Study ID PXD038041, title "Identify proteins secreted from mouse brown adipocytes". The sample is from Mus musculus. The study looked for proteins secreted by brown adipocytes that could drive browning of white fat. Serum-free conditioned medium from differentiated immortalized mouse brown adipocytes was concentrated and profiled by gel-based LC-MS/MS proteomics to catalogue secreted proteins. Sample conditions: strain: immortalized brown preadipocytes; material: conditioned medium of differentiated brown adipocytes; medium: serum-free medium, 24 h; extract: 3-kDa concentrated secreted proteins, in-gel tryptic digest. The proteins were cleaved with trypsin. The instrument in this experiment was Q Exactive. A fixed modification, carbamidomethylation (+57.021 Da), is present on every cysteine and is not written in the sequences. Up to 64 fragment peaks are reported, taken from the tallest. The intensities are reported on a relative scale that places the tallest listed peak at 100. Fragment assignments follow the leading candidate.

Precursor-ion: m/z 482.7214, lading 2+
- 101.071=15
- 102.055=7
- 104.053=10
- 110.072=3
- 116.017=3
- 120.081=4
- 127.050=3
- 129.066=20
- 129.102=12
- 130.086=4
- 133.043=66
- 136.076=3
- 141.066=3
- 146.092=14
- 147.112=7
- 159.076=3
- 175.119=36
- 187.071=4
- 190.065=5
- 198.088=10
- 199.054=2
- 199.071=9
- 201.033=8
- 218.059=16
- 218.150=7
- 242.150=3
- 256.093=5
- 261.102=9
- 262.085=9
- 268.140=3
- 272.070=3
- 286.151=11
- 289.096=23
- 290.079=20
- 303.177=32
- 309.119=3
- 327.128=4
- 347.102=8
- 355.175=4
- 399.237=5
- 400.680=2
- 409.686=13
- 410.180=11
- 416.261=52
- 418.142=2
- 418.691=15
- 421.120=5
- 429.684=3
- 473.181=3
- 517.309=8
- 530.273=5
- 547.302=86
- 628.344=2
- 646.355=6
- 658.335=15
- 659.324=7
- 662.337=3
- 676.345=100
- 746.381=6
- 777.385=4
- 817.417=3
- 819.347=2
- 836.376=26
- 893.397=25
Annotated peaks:
a2 101.07
Imm-E 102.06
Imm-M 104.05
b2 129.07
Imm-C(cam) 133.04
y1 175.12
internal GC-CO 190.07
internal GC 218.06
internal LQ 242.15
a3 261.10
internal CE-CO 262.09
internal CE-H2O 272.07
y2-NH3 286.15
b3 289.10
internal CE 290.08
y2 303.18
internal GCE 347.10
y3-NH3 399.24
y6-H2O²⁺ 409.69
y6-NH3²⁺ 410.18
y3 416.26
b4 418.14
y6²⁺ 418.69
internal CEM 421.12
y4-NH3 530.27
y4 547.30
y5-H2O 658.34
y5-NH3 659.32
y5 676.35
y6-NH3 819.35
y6 836.38
y7 893.40
Leading candidate: AGCEMLQR
Reliability: near certain, 99%
Mods: only the fixed ones; Formula: C37H65N13O13S2; Monoisotopic mass: 963.4266 Da; Precursor error: +1.7 ppm; Intensity explained: 81%; Backbone bonds with an ion: 7 of 7; Protein match: Secernin-2 (Scrn2, Q8VCA8); Residues: 248-255; Precursor neutral mass: 963.428 Da